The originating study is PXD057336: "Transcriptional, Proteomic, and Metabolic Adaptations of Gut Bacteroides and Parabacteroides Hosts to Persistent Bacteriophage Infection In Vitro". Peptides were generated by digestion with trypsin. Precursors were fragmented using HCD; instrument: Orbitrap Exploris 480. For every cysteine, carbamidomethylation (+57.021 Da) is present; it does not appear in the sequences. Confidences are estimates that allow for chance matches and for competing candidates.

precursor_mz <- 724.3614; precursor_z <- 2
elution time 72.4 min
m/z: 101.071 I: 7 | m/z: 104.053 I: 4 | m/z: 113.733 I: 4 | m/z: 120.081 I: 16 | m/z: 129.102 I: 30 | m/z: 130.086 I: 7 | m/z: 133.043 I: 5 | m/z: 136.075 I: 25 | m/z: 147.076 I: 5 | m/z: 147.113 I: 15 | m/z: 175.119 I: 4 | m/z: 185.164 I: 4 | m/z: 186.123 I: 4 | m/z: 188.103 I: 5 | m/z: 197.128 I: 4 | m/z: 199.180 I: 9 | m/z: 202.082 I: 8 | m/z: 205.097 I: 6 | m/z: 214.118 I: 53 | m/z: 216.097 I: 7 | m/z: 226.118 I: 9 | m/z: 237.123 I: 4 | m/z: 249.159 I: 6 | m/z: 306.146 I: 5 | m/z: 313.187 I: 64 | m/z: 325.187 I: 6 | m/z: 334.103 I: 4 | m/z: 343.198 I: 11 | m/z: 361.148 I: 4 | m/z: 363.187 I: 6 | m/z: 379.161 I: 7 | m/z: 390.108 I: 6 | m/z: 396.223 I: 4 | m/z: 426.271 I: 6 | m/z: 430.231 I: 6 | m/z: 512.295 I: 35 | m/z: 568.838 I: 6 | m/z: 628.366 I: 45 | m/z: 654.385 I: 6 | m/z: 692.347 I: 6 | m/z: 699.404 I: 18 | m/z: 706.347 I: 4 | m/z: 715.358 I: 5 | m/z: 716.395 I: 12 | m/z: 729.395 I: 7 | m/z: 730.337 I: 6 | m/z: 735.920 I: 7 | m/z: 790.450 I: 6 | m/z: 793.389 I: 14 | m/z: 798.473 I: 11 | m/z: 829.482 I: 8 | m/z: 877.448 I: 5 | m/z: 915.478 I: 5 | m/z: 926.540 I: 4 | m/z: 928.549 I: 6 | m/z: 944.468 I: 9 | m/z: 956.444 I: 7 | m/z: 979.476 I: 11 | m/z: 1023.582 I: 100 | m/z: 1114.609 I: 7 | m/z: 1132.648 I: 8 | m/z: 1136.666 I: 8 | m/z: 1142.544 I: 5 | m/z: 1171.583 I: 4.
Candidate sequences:
1. DAM[+15.9949]GEVIGANVVEK - highly likely, 90%
PTMs: oxidation on M3
Bonds covered: 5 of 13
Ion assignments: 104.053 is imm M | 129.102 is y1-H2O+ | 130.086 is y1-NH3+ | 147.113 is y1+ | 334.103 is b3+ | 715.358 is parent-H2O++ | 716.395 is y7+ | 829.482 is y8+ | 928.549 is y9+ | 1114.609 is y11+
Likely co-fragmented peptide: VNVLPQVAPPTVSK/2 at m/z 724.93, with 214.118 is b2+ | 313.187 is b3+ | 426.271 is b4+ | 628.366 is y6+ | 699.404 is y7+ | 798.473 is y8+ | 1023.582 is y10+ | 1136.666 is y11+